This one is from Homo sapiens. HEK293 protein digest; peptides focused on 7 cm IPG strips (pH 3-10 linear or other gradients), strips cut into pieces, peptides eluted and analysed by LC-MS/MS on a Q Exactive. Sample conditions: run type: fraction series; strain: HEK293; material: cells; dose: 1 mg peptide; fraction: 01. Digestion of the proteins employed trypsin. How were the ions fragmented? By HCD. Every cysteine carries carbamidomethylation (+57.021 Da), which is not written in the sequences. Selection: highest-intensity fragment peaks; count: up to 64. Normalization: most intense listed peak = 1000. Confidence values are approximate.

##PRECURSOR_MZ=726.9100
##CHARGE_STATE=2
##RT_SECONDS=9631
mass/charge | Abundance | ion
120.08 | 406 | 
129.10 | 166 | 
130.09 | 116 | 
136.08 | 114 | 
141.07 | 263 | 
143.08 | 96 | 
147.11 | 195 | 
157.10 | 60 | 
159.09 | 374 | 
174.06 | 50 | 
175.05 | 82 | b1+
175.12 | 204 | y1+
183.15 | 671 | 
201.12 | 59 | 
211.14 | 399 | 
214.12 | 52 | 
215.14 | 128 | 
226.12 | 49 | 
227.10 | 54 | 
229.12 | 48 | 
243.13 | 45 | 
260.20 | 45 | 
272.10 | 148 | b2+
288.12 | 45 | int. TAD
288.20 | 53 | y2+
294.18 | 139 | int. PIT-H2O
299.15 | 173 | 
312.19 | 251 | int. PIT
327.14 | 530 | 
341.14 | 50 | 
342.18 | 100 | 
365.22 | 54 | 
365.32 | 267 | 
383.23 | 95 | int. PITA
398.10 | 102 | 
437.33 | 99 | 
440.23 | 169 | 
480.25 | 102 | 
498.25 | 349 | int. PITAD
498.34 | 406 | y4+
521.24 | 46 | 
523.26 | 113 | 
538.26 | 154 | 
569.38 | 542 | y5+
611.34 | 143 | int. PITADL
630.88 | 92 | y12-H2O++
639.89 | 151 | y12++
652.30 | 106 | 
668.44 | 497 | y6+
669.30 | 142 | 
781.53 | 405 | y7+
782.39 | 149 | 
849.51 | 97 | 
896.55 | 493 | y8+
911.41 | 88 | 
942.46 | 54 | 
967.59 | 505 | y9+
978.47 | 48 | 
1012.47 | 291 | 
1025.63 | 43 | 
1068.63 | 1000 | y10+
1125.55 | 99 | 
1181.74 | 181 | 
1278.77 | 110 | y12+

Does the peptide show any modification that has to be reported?
Yes, modified as follows: carbamylation on the N-terminus.

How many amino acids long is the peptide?
13 residues.

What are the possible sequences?
* (carb)-MPITADLVAPILR (prob. 0.99)

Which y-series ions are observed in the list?
y1, y2, y4, y5, y6, y7, y8, y9, y10 and y12.

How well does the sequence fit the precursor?
theoretical_mz=726.9158; error=-8.0 ppm.

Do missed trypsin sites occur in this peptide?
Zero.

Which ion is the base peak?
m/z: 1068.63 | Ion: y10+ | Description: the last 10 residues (TADLVAPILR), charge 1+